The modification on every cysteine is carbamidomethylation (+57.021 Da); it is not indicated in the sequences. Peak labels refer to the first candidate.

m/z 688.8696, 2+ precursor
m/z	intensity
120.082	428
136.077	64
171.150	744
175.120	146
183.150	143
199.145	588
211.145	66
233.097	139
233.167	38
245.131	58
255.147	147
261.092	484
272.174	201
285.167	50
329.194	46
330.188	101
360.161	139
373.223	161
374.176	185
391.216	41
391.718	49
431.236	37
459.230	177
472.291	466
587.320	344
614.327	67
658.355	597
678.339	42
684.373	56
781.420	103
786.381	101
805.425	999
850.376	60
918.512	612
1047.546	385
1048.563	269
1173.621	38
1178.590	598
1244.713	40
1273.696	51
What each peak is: 175.120 is y1; 272.174 is y2; 373.223 is y3; 472.291 is y4; 587.320 is y5; 658.355 is y6; 805.425 is y7; 918.512 is y8; 1047.546 is y9; 1178.590 is y10; 199.145 is b2; 330.188 is b3; 459.230 is b4; 255.147 is y2-NH3; 171.150 is a2; 431.236 is a4; 233.097 is int ME-CO; 261.092 is int ME; 360.161 is int VME; 374.176 is int MEL; 120.082 is imm. F
Putative IDs:
  VVMELFADVTPR	almost certain, 99%
Modified residues: none; Molecular formula: C62H101N15O18S; Mass error: +5.6 ppm; Share of listed intensity explained: 85%; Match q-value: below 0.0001; Protein match: Peptidyl-prolyl cis-trans isomerase CYP19-3 (CYP19-3, Q38867); Species: Arabidopsis thaliana; Measured neutral mass: 1375.725 Da; Order not fixed by the main ion series: none

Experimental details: The sample is from Arabidopsis thaliana. The sample: strain: Col-0; genotype: wild type; material: seedlings (cotyledons); treatment: lincomycin; time: 6 days after sowing; extract: soluble protein fraction. Protease for the digest: trypsin. Recorded on Q Exactive.